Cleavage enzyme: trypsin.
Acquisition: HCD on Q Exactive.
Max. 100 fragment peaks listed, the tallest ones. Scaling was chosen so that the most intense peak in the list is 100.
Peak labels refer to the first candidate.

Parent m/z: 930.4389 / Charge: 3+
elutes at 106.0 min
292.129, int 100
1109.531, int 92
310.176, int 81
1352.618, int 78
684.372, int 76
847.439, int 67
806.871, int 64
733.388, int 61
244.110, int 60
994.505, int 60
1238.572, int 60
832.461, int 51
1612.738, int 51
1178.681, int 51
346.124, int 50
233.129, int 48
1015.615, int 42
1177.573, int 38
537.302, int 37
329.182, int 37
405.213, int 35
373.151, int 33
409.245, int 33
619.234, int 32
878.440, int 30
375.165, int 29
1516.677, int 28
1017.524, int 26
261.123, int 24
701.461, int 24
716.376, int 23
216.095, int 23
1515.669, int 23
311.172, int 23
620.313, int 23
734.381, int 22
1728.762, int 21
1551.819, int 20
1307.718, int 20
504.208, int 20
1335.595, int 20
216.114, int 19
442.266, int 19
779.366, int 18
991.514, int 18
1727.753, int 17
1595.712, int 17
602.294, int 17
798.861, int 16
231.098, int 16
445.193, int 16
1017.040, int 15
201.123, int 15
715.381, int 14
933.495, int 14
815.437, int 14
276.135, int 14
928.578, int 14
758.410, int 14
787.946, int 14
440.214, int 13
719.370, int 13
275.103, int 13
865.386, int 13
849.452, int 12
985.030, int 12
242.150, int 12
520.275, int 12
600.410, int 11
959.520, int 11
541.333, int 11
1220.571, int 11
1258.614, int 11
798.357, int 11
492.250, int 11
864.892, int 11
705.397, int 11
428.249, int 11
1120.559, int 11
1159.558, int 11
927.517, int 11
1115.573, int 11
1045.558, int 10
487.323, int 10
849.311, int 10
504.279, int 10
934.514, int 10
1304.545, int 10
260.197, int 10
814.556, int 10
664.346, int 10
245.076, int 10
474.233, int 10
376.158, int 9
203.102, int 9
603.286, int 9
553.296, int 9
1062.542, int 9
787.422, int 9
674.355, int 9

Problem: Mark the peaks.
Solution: 310.176 [y2 +YK], 409.245 [y3 +V], 537.302 [y4 +Q], 684.372 [y5 +F], 847.439 [y6 +Y], 994.505 [y7 +F], 1109.531 [y8 +D], 1238.572 [y9 +E], 1352.618 [y10 +N], 1515.669 [y11 +Y], 1612.738 [y12 +P], 806.871 [y12(2+)], 1727.753 [y13 +D], 292.129 [b2 +YQ], 405.213 [b3 +L], 492.250 [b4 +S], 733.388 [b6 +QI], 832.461 [b7 +V], 933.495 [b8 +T], 1062.542 [b9 +E], 1177.573 [b10 +D], 520.275 [y4-17], 1220.571 [y9-18], 1335.595 [y10-17], 1595.712 [y12-17], 798.357 [y12-17(2+)], 275.103 [b2-17], 474.233 [b4-18], 602.294 [b5-18], 715.381 [b6-18], 815.437 [b7-17], 1159.558 [b10-18], 705.397 [a6], 201.123 [int(LS)], 203.102 [int(TE-28)], 231.098 [int(TE)], 233.129 [int(PY-28)], 242.150 [int(QL)], 245.076 [int(ED)], 261.123 [int(PY)], 276.135 [int(FQ)], 311.172 [int(QLS-18)], 329.182 [int(QLS)], 346.124 [int(TED)], 375.165 [int(PYN)], 428.249 [int(SQIV)], 442.266 [int(LSQI)], 445.193 [int(VTED)], 504.208 [int(PYNE)], 619.234 [int(PYNED)], 798.861 [y12-17(2+) iso1], 1516.677 [y11 iso1], 1728.762 [y13 iso1]

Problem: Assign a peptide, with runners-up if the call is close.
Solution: YQLSQIVTEDPYNEDFYFQVYK, 0.99

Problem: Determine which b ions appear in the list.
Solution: b2, b3, b4, b6, b7, b8, b9 and b10.